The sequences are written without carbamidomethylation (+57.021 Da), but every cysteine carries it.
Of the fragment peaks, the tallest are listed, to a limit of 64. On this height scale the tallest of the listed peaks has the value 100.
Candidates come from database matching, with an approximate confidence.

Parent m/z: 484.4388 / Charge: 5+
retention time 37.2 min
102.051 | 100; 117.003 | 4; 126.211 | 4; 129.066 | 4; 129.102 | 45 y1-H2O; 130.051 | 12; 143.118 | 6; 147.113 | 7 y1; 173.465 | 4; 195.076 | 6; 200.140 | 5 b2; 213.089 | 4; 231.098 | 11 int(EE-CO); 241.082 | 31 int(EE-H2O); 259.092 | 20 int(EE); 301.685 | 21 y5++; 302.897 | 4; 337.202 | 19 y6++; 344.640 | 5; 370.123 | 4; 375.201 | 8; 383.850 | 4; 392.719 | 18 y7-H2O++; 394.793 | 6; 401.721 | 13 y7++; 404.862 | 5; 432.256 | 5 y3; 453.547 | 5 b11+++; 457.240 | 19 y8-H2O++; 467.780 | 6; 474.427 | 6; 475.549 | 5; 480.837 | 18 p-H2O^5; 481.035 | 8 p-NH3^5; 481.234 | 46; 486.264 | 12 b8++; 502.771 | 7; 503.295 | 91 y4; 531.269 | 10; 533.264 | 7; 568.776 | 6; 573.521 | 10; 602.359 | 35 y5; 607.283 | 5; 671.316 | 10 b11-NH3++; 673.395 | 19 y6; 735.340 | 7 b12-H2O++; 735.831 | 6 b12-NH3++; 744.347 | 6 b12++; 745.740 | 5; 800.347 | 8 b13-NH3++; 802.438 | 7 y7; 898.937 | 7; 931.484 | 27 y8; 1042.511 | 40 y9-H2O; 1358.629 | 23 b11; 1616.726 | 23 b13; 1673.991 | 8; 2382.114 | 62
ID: KAKQEEKEEEEEEEAVAREK
Reliability: 99%
Modified residues: none
Formula: C99H164N28O42
Theoretical neutral mass: 2417.1558 Da
Share of listed intensity explained: 60%
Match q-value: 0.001
From protein: Chromogranin-A (Chga, P26339)
Position in protein: 232-251
Protein's organism: Mus musculus
Neutral mass: 2417.158 Da

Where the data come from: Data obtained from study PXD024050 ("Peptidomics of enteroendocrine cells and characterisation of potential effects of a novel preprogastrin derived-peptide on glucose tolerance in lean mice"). The sample comes from Mus musculus. Measurement was carried out with no protease digestion. MS instrument: Q Exactive.